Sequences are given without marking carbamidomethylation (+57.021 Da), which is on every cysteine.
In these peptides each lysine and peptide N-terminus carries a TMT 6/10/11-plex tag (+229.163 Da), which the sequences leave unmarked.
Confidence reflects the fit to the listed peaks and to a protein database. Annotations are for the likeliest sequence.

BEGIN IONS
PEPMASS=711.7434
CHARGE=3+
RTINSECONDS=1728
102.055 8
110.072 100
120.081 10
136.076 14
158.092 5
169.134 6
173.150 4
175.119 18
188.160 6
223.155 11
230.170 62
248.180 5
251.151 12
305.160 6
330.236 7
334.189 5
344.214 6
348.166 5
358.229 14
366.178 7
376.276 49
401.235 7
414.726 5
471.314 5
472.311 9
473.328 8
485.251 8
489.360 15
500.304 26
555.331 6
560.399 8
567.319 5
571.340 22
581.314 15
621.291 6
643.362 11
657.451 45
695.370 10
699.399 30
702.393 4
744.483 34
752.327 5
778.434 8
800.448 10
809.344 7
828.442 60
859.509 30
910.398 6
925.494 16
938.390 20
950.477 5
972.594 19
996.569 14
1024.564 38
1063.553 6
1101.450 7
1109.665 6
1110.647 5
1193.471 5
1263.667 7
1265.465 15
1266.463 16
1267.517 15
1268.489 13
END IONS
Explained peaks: 110.072 -> immonium H | 230.170 -> intact tag | 828.442 -> b6 | 376.276 -> y1 | 657.451 -> y4 | 1024.564 -> b8 | 744.483 -> y5 | 859.509 -> y6 | 699.399 -> b5 | 500.304 -> b3 | 571.340 -> b4 | 972.594 -> y7 | 925.494 -> b7 | 489.360 -> y2 | 581.314 -> b9^2 | 996.569 -> a8 | 251.151 -> int(HL) | 223.155 -> int(HL-CO) | 695.370 -> b11^2 | 800.448 -> a6 | 472.311 -> a3 | 560.399 -> y3 | 102.055 -> immonium E | 366.178 -> int(HLD) | 401.235 -> b2 | 555.331 -> y8^2 | 344.214 -> b1 | 334.189 -> int(PVH)
Proposed peptides:
- NGVAQEPVHLDSPAIK, probability 99%
Modifications: only the fixed ones
Molecular formula: C89[13C]8H159N23[15N]2O28
Precursor error: +4.1 ppm
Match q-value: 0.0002
Protein match: Alpha-1B-glycoprotein (A1BG, P04217)
Position in protein: 63-78
Taxon: Homo sapiens
Neutral mass: 2132.208 Da

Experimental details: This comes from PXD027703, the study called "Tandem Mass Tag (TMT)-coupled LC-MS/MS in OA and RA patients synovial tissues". Sample from Homo sapiens. Experimental condition: run type: fraction series; material: synovial tissue; mixed groups: rheumatoid arthritis pools and osteoarthritis pools; extract: high pH reversed-phase peptide fraction. Protease: trypsin. Setup: Q Exactive, HCD.